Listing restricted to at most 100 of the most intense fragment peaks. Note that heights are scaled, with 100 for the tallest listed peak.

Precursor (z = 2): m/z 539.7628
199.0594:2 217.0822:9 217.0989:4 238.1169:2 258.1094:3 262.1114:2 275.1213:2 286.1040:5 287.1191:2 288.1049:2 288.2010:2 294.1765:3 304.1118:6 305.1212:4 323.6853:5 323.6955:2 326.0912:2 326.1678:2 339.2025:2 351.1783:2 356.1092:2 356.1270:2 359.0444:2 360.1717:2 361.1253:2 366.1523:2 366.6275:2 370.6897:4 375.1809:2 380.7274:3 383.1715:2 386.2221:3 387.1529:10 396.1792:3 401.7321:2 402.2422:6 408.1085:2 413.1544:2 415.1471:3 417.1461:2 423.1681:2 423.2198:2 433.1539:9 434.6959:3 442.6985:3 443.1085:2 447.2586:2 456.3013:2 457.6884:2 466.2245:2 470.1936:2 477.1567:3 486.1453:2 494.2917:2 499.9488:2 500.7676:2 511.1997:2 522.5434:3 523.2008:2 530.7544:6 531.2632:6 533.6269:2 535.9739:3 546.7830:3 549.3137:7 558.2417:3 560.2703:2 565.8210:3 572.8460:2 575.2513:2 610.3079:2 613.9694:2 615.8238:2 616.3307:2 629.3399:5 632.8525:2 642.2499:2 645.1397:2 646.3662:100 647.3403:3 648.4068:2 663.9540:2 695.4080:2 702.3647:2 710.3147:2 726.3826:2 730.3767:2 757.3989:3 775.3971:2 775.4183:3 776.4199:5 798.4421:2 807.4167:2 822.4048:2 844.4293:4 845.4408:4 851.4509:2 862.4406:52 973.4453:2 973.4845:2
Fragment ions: 288.2010: y2 +LR, 402.2422: y3 +N, 549.3137: y4 +F, 646.3662: y5 +P, 323.6853: y5^2, 775.4183: y6 +E, 862.4406: y7 +S, 217.0822: b2 +SE, 304.1118: b3 +S, 433.1539: b4 +E, 629.3399: y5-17, 757.3989: y6-18, 844.4293: y7-18, 973.4845: y8-18, 286.1040: b3-18, 415.1471: b4-18, 530.7544: precursor-18^2
Peptide: SESEPFNLR
P(correct): 0.99
Runners-up: nothing close
Monoisotopic mass: 1077.5091 Da
Precursor mass error: +1.8 ppm
Precursor neutral mass: 1077.511 Da
Order not shown by the fragments: S1-E2, L8-R9

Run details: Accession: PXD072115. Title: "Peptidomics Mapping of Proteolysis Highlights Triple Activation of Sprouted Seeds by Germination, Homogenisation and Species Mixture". Mass spectrometer used: timsTOF Pro.